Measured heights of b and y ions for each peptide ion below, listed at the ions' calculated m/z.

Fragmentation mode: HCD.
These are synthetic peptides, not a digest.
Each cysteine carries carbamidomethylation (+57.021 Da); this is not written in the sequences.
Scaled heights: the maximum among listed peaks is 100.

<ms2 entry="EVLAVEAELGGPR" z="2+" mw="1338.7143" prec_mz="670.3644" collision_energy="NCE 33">
<mz>175.119 229.118 272.172 329.193 342.202 386.215 413.239 464.248 499.299 512.308 628.341 699.378 828.421 927.489 998.527 1111.611</mz>
<intensity>1.0 55.0 3.0 7.0 27.0 17.0 22.0 1.0 19.0 3.0 17.0 47.0 100.0 77.0 64.0 29.0</intensity>
<annotation>"y(1)" "b(2)" "y(2)" "y(3)" "b(3)" "y(4)" "b(4)" "y(9)^2+" "y(5)" "b(5)" "y(6)" "y(7)" "y(8)" "y(9)" "y(10)" "y(11)"</annotation>
</ms2>

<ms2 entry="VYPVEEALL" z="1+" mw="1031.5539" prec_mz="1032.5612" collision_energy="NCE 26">
<mz>245.186 263.139 316.223 360.192 445.266 459.260 574.308 588.303 717.345 770.429 788.383 901.467 933.493</mz>
<intensity>2.0 8.0 1.0 15.0 2.0 8.0 7.0 14.0 29.0 100.0 89.0 70.0 6.0</intensity>
<annotation>"y(2)" "b(2)" "y(3)" "b(3)" "y(4)" "b(4)" "y(5)" "b(5)" "b(6)" "y(7)" "b(7)" "b(8)" "y(8)"</annotation>
</ms2>

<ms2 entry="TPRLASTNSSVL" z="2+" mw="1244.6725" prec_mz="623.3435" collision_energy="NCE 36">
<mz>132.102 199.108 231.170 313.685 355.209 421.230 464.746 508.262 539.330 626.362 727.410 841.453 928.485 1015.517 1114.585</mz>
<intensity>20.3 3.4 32.2 5.1 22.0 18.6 15.3 1.7 50.8 52.5 72.9 57.6 23.7 100.0 10.2</intensity>
<annotation>"y(1)" "b(2)" "y(2)" "b(6)^2+" "b(3)" "b(8)^2+" "b(9)^2+" "b(10)^2+" "b(5)" "b(6)" "b(7)" "b(8)" "b(9)" "b(10)" "b(11)"</annotation>
</ms2>

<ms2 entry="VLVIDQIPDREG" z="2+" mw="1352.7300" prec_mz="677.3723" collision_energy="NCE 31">
<mz>213.160 312.228 361.183 425.312 476.210 521.762 540.339 571.296 573.263 668.398 686.347 781.482 814.405 929.432 1042.516 1141.585 1254.669</mz>
<intensity>100.0 44.0 12.0 4.0 3.0 1.0 3.0 2.0 100.0 8.0 24.0 3.0 27.0 58.0 52.0 32.0 2.0</intensity>
<annotation>"b(2)" "b(3)" "y(3)" "b(4)" "y(4)" "y(9)^2+" "b(5)" "y(10)^2+" "y(5)" "b(6)" "y(6)" "b(7)" "y(7)" "y(8)" "y(9)" "y(10)" "y(11)"</annotation>
</ms2>

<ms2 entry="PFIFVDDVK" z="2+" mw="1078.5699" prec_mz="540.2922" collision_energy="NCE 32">
<mz>147.113 245.128 246.181 358.213 361.208 476.235 505.281 575.304 604.349 719.376 722.372 834.403 835.456 982.524</mz>
<intensity>27.0 100.0 46.0 22.0 14.0 16.0 7.0 19.0 3.0 2.0 59.0 6.0 70.0 34.0</intensity>
<annotation>"y(1)" "b(2)" "y(2)" "b(3)" "y(3)" "y(4)" "b(4)" "y(5)" "b(5)" "b(6)" "y(6)" "b(7)" "y(7)" "y(8)"</annotation>
</ms2>

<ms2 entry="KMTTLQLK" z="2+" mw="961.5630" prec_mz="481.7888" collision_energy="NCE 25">
<mz>147.113 260.143 260.197 352.194 361.190 388.255 462.238 501.340 575.322 602.387 703.435 816.465 834.475</mz>
<intensity>13.7 11.0 9.6 2.7 2.7 4.1 1.4 5.5 4.1 11.0 90.4 16.4 100.0</intensity>
<annotation>"y(1)" "b(2)" "y(2)" "b(6)^2+" "b(3)" "y(3)" "b(4)" "y(4)" "b(5)" "y(5)" "y(6)" "b(7)" "y(7)"</annotation>
</ms2>

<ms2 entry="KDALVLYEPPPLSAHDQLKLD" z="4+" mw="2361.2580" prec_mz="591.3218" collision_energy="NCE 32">
<mz>134.045 244.129 247.129 315.166 320.705 375.224 402.237 412.891 428.250 434.730 445.242 466.758 477.593 488.308 513.764 515.284 527.319 570.306 616.366 618.833 640.403 667.359 715.886 731.393 780.407 803.466 868.452 932.509 939.489 1026.521 1139.605 1236.658 1333.711</mz>
<intensity>3.0 11.0 11.0 5.0 3.0 21.0 3.0 7.0 15.0 3.0 50.0 3.0 100.0 5.0 4.0 4.0 51.0 4.0 4.0 52.0 94.0 92.0 89.0 5.0 2.0 34.0 4.0 19.0 2.0 4.0 1.0 7.0 2.0</intensity>
<annotation>"y(1)" "b(2)" "y(2)" "b(3)" "b(6)^2+" "y(3)" "b(7)^2+" "y(11)^3+" "b(4)" "y(7)^2+" "y(12)^3+" "b(8)^2+" "y(13)^3+" "y(4)" "y(9)^2+" "b(9)^2+" "b(5)" "y(10)^2+" "y(5)" "y(11)^2+" "b(6)" "y(12)^2+" "y(13)^2+" "y(6)" "y(14)^2+" "b(7)" "y(7)" "b(8)" "y(8)" "y(9)" "y(10)" "y(11)" "y(12)"</annotation>
</ms2>

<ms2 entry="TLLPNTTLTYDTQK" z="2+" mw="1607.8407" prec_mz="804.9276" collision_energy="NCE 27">
<mz>147.113 215.139 328.223 376.219 491.246 641.320 654.309 697.862 755.357 868.441 969.489 1070.536 1184.579 1281.632 1394.716</mz>
<intensity>2.0 59.0 11.0 5.0 4.0 100.0 6.0 35.0 13.0 9.0 10.0 12.0 10.0 80.0 7.0</intensity>
<annotation>"y(1)" "b(2)" "b(3)" "y(3)" "y(4)" "y(11)^2+" "y(5)" "y(12)^2+" "y(6)" "y(7)" "y(8)" "y(9)" "y(10)" "y(11)" "y(12)"</annotation>
</ms2>

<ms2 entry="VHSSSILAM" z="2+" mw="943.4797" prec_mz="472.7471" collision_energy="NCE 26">
<mz>150.058 221.095 237.135 306.161 324.167 334.180 362.703 398.222 411.199 498.231 611.315 724.399 795.436</mz>
<intensity>94.0 75.0 6.0 2.0 2.0 4.0 17.0 9.0 2.0 9.0 77.0 100.0 59.0</intensity>
<annotation>"y(1)" "y(2)" "b(2)" "b(6)^2+" "b(3)" "y(3)" "b(7)^2+" "b(8)^2+" "b(4)" "b(5)" "b(6)" "b(7)" "b(8)"</annotation>
</ms2>

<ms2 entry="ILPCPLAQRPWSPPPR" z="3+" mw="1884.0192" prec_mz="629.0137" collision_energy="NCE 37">
<mz>175.119 227.175 466.277 553.309 560.804 596.323 652.865 701.391 781.406 829.933 836.441</mz>
<intensity>8.0 6.0 6.0 2.0 2.0 7.0 8.0 100.0 18.0 41.0 10.0</intensity>
<annotation>"y(1)" "b(2)" "y(4)" "y(5)" "y(9)^2+" "y(10)^2+" "y(11)^2+" "y(12)^2+" "y(13)^2+" "y(14)^2+" "y(7)"</annotation>
</ms2>

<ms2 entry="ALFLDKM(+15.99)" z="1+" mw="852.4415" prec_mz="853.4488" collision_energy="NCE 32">
<mz>166.053 185.128 294.148 332.197 409.175 445.281 522.259 560.308 669.328 688.403</mz>
<intensity>7.0 34.0 58.0 100.0 36.0 14.0 18.0 18.0 20.0 5.0</intensity>
<annotation>"y(1)" "b(2)" "y(2)" "b(3)" "y(3)" "b(4)" "y(4)" "b(5)" "y(5)" "b(6)"</annotation>
</ms2>

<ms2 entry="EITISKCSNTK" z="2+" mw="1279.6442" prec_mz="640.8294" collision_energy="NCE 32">
<mz>147.113 243.134 248.160 344.182 362.203 369.184 412.700 449.235 457.266 469.242 519.766 544.298 576.308 609.266 737.361 824.393 832.423 919.455 937.477 1033.498 1038.525 1134.546</mz>
<intensity>11.0 31.0 10.0 28.0 4.0 2.0 15.0 11.0 2.0 12.0 72.0 2.0 13.0 30.0 23.0 100.0 2.0 3.0 30.0 2.0 54.0 1.0</intensity>
<annotation>"y(1)" "b(2)" "y(2)" "b(3)" "y(3)" "y(6)^2+" "y(7)^2+" "y(4)" "b(4)" "y(8)^2+" "y(9)^2+" "b(5)" "y(10)^2+" "y(5)" "y(6)" "y(7)" "b(7)" "b(8)" "y(8)" "b(9)" "y(9)" "b(10)"</annotation>
</ms2>